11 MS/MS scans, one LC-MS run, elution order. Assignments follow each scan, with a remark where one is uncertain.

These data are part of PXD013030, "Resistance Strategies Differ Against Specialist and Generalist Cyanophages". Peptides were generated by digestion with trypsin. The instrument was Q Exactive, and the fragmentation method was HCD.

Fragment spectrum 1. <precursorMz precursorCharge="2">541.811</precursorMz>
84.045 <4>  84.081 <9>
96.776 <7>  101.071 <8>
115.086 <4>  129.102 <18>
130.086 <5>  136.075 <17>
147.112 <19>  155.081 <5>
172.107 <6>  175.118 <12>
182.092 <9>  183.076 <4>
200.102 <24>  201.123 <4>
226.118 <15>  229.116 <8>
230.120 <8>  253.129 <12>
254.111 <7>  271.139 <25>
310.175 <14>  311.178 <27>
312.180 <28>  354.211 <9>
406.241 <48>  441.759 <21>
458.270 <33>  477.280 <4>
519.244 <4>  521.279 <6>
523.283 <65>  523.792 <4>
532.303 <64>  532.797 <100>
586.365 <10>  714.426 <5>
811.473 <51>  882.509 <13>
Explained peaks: y1 175.118; y4 458.270; y5 586.365; y6 714.426; y7 811.473; y7++ 406.241; y8 882.509; y8++ 441.759; y9++ 477.280; b2 200.102; b3 271.139; b2-H2O 182.092; b2-NH3 183.076; b3-H2O 253.129; b3-NH3 254.111; a1 101.071; a2 172.107; precursor-H2O++ 532.303; precursor-NH3++ 532.797; PQ internal 226.118; PQK internal 354.211; immonium Q-NH3 84.045; immonium K-NH3 84.081
Likeliest peptide: QAAPQKPVSR selected as M+1
Probability: 0.99

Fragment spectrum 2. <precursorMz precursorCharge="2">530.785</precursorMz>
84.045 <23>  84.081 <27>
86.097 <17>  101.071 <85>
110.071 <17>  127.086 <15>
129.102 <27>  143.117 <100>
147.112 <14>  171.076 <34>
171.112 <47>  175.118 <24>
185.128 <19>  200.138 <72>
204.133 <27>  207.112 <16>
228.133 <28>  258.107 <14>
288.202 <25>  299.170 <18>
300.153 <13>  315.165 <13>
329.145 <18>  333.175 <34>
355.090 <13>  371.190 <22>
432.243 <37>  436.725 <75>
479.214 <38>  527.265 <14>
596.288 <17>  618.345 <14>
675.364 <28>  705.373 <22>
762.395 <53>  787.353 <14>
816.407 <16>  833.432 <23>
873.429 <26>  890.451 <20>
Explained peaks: y1 147.112; y2 333.175; y3 432.243; y5 618.345; y6 675.364; y7 762.395; y8 890.451; b2 171.112; b3 299.170; y1-H2O 129.102; y2-H2O 315.165; y8-NH3 873.429; y8-H2O++ 436.725; a2 143.117; VQ-CO internal 200.138; VQ internal 228.133; immonium Q-NH3 84.045; immonium K-NH3 84.081; immonium Q 101.071
Likeliest peptide: AVQSGSVVE(cam)K
Probability: 0.70

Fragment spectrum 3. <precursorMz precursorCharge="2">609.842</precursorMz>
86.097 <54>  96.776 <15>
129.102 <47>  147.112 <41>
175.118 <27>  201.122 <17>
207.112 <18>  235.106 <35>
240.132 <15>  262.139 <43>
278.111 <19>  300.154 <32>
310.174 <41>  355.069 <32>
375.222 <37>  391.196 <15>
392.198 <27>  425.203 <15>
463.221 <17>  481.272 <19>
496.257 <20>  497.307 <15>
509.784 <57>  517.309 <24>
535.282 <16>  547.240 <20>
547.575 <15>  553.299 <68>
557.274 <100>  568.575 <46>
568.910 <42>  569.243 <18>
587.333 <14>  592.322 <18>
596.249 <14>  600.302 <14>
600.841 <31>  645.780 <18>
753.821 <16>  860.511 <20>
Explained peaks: y1 175.118; y5 517.309; y9++ 481.272; y10++ 509.784; y11++ 553.299; b2 201.122; b3-H2O 240.132; precursor-H2O++ 600.841; immonium L/I 86.097
Likeliest peptide: LSGTGTK(cam)GATLR
Probability: 0.55
Other possibilities: LSGTGTK(cam)GATIR 0.15
Leucine and isoleucine cannot be told apart here.

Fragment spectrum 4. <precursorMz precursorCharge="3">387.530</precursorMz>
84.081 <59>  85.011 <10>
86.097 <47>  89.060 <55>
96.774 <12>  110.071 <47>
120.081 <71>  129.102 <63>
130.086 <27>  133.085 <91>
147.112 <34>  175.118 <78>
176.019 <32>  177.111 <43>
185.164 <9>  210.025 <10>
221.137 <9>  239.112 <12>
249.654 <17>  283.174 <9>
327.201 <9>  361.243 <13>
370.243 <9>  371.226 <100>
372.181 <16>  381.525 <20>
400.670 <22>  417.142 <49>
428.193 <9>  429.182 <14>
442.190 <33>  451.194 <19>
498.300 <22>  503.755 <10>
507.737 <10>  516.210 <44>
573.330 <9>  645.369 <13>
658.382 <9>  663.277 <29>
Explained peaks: y1 147.112; y3 361.243; y4 498.300; y4++ 249.654; y5 645.369; b4 417.142; b5 516.210; b6 663.277; b7++ 400.670; b8++ 451.194; b9++ 507.737; y1-H2O 129.102; y1-NH3 130.086; b8-H2O++ 442.190; precursor-H2O+++ 381.525; HT internal 239.112; immonium K-NH3 84.081; immonium L/I 86.097; immonium H 110.071; immonium F 120.081
Likeliest peptide: M(ox)GTE(-h2o)VFHTLK
Probability: 0.55
Other possibilities: M(ox)GT(-h2o)EVFHTLK 0.30
The site of the modification is ambiguous.

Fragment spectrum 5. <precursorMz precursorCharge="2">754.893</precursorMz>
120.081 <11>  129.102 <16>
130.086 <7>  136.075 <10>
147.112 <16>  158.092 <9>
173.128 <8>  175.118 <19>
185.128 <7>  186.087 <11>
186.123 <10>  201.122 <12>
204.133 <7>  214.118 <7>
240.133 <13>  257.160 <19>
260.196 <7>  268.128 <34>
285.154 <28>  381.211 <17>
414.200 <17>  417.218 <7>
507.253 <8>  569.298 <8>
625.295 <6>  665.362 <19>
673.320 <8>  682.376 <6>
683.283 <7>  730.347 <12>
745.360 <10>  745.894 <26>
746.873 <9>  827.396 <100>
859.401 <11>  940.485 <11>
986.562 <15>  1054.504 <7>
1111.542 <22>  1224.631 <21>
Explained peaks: y1 175.118; y3 417.218; y6 730.347; y7 827.396; y7++ 414.200; y8 940.485; y9 1054.504; y10 1111.542; y11 1224.631; b1 186.087; b2 285.154; b5 569.298; b6 682.376; b2-NH3 268.128; b3-NH3 381.211; b6-NH3 665.362; a1 158.092; a2 257.160; precursor-H2O++ 745.894
Likeliest peptide: (cam)-QVLGNLPPTDNQR
Probability: 0.85

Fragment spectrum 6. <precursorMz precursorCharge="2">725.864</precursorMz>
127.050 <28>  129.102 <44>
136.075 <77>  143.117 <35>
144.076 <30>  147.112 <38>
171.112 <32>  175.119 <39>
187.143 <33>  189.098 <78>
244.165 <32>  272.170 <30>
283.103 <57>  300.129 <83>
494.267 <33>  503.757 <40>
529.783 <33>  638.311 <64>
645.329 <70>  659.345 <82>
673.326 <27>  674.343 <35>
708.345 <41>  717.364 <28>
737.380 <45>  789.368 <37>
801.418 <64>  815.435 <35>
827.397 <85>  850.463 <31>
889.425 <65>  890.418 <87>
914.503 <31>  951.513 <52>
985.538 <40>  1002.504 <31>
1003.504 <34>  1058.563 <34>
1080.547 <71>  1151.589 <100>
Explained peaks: y1 147.112; y5 638.311; y6 737.380; y7 850.463; y8 951.513; y9 1080.547; y10 1151.589; b2 300.129; y1-H2O 129.102; b2-NH3 283.103; a1 144.076; immonium Y 136.075
Likeliest peptide: (cam)-NQAETLVYQAEK
Probability: 0.60

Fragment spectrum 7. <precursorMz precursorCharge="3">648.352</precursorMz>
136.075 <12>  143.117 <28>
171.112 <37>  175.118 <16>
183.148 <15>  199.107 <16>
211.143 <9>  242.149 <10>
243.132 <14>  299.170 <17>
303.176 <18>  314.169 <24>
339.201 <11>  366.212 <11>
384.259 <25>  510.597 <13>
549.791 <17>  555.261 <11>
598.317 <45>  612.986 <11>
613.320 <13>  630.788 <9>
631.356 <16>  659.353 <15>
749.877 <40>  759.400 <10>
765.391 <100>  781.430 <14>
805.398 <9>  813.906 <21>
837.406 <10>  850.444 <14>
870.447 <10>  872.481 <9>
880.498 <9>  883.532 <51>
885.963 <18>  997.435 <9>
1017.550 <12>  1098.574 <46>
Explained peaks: y1 175.118; y3 303.176; y5 555.261; y7 781.430; y8 880.498; y9 1017.550; y12++ 659.353; y14++ 765.391; y16++ 850.444; y17++ 885.963; b2 171.112; b3 242.149; b4 299.170; a2 143.117; LP-CO internal 183.148; LP internal 211.143; AGLP internal 339.201
Likeliest peptide: GLAGLPDTAQHVLIHDGAR selected as M+2
Probability: 0.99

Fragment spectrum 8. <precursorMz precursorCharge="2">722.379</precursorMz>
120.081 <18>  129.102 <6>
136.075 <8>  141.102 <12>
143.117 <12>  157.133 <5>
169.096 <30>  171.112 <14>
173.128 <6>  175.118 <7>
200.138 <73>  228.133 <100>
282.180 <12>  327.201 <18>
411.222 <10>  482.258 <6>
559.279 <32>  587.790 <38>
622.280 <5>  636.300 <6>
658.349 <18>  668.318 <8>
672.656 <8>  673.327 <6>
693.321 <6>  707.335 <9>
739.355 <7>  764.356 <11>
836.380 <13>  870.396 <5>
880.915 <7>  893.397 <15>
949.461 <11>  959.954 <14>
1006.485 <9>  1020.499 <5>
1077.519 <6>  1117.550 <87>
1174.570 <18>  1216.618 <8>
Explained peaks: y6 636.300; y7 707.335; y8 836.380; y9 949.461; y10 1020.499; y11 1117.550; y11++ 559.279; y12 1216.618; b2 228.133; b3 327.201; y1-H2O 129.102; a2 200.138; PA-CO internal 141.102; PA internal 169.096; PAI internal 282.180; PAIE internal 411.222; PAIEA internal 482.258
Likeliest peptide: (cam)-GLVPAIEAADAMTK
Probability: 0.75

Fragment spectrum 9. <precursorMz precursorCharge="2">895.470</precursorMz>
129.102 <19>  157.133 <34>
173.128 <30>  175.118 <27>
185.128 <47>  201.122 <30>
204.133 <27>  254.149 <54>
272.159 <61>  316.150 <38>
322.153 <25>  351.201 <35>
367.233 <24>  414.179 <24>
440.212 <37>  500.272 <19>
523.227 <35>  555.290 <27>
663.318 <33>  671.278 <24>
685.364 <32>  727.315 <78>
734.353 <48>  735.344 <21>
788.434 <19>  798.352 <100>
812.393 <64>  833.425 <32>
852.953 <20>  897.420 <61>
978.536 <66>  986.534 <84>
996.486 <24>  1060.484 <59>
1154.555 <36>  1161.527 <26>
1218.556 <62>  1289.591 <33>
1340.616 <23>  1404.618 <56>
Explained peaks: y2 204.133; y3 351.201; y5 555.290; y9 978.536; b8 812.393; y1-H2O 129.102
Likeliest peptide: M(ox)LQAAE(-h2o)GLPVNLGFFGK
Probability: 0.35

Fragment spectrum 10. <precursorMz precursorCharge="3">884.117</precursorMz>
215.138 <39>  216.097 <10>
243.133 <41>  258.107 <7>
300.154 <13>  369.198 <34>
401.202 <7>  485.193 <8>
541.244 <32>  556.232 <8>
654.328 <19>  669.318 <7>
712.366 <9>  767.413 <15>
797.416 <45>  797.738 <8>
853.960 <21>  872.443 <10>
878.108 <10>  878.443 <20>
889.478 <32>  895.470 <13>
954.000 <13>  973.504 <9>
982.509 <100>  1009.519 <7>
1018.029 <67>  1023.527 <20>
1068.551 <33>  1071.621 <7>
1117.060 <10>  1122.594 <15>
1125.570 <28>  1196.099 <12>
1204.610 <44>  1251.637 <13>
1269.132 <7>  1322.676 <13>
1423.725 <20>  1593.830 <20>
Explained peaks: y2 369.198; y4 541.244; y5 654.328; y6 767.413; y7 895.470; y8 1023.527; y9 1122.594; y10 1251.637; y11 1322.676; y12 1423.725; y12++ 712.366; y14 1593.830; y14++ 797.416; y15++ 853.960; y16++ 889.478; y17++ 954.000; y18++ 982.509; y19++ 1018.029; y20++ 1068.551; y21++ 1125.570; y23++ 1204.610; y24++ 1269.132; b2 243.133; b3 300.154; b4 401.202; y18-H2O++ 973.504; y19-NH3++ 1009.519; y21-NH3++ 1117.060; y23-NH3++ 1196.099; b7-H2O 669.318; a2 215.138; precursor-H2O+++ 878.108; precursor-NH3+++ 878.443; TN internal 216.097; AGE internal 258.107
Likeliest peptide: IEGTNTAGEAIGLTAEVQQLLGDH(cam)R
Probability: 0.75

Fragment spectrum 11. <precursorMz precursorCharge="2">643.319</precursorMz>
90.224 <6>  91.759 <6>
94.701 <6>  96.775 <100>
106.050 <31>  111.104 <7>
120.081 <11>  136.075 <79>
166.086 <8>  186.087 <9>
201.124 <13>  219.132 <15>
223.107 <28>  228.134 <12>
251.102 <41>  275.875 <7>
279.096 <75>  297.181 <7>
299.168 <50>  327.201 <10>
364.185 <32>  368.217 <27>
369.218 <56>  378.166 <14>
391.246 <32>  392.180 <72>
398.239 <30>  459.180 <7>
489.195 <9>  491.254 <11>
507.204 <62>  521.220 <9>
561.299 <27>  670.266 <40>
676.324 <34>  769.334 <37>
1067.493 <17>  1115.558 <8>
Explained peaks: y1 106.050; y2 219.132; b2 279.096; b3 392.180; b4 507.204; b5 670.266; b6 769.334; b9 1067.493; y2-H2O 201.124; b4-H2O 489.195; a2 251.102; a3 364.185; NA internal 186.087; IN internal 228.134; INA internal 299.168; VIN internal 327.201; DYV internal 378.166; VINA internal 398.239; immonium Y 136.075
Likeliest peptide: (fo)-SYLDYVINALS
Probability: 0.80
Other possibilities: S(fo)YLDYVINALS 0.10
The site of the modification is ambiguous.